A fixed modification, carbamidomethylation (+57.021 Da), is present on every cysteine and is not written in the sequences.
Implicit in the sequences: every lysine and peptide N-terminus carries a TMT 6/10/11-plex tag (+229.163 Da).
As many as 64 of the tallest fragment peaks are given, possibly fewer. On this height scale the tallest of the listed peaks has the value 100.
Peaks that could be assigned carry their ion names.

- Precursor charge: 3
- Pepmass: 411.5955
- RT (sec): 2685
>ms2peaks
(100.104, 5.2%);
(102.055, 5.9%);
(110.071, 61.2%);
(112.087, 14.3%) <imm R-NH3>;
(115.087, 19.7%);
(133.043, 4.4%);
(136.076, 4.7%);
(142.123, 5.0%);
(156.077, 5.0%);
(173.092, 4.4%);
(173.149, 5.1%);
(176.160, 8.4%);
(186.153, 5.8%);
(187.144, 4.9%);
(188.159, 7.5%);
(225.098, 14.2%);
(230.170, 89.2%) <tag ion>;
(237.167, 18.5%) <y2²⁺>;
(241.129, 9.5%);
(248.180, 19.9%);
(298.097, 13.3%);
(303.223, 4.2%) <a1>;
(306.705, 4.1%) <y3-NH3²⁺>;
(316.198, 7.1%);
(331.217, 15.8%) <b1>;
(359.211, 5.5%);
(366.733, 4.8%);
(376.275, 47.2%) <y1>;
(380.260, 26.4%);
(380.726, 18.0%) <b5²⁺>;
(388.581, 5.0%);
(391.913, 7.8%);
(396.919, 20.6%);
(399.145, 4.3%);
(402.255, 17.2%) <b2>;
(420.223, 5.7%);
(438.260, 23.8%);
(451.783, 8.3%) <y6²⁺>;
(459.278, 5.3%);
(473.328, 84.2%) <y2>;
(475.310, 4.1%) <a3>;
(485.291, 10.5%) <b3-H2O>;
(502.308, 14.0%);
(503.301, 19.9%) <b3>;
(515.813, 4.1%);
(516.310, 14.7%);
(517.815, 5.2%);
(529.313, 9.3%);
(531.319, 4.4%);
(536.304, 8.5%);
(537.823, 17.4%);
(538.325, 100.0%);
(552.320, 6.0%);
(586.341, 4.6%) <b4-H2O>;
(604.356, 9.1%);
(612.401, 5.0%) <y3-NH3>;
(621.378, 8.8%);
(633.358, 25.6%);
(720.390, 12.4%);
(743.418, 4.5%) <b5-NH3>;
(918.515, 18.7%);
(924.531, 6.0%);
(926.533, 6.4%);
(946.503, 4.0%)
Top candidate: TATTRPK (confident)
Calculated mass: 1231.7654 Da
Bond coverage: 5 of 6
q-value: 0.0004
Neutral mass: 1231.765 Da
Stretches of unproven order: T4-R5

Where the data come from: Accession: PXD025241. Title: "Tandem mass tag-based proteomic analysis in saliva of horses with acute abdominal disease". The sample analysed here came from Equus caballus. Experimental condition: material: saliva; mixed conditions: acute abdominal disease and healthy horses with pooled internal standard. The proteins underwent trypsin digestion. Acquired on Q Exactive Plus.